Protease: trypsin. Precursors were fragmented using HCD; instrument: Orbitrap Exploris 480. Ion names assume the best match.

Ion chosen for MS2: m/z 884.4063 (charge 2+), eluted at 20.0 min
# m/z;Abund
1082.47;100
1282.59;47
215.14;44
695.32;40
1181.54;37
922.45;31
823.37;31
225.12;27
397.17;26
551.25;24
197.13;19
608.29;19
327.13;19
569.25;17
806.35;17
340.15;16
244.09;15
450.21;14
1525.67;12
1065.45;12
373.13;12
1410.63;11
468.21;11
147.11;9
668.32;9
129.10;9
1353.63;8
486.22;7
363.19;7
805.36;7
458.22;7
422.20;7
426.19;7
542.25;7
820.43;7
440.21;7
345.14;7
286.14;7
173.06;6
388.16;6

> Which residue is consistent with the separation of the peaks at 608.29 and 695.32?
It works out to 87.03, which fits serine (S) (residue mass 87.03).

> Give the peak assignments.
* 147.11 = y1 +K
* 363.19 = y3 +SE
* 450.21 = y4 +S
* 608.29 = y6 +GT
* 695.32 = y7 +S
* 823.37 = y8 +Q
* 922.45 = y9 +V
* 1082.47 = y10 +C[Carbamidomethyl]
* 1181.54 = y11 +V
* 1282.59 = y12 +T
* 1353.63 = y13 +A
* 1410.63 = y14 +G
* 1525.67 = y15 +D
* 486.22 = b5
* 129.10 = y1-H2O
* 805.36 = y8-H2O
* 806.35 = y8-NH3
* 1065.45 = y10-NH3
* 225.12 = b2-H2O
* 340.15 = b3-H2O
* 397.17 = b4-H2O
* 468.21 = b5-H2O
* 569.25 = b6-H2O
* 668.32 = b7-H2O
* 215.14 = a2
* 458.22 = a5
* 173.06 = int. DG
* 244.09 = int. DGA
* 286.14 = int. LDG
* 345.14 = int. DGAT
* 388.16 = int. C[Carbamidomethyl]VQ

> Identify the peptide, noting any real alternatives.
1. ELDGATVC[Carbamidomethyl]VQSGTSSEK | high

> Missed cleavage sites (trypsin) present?
No, none.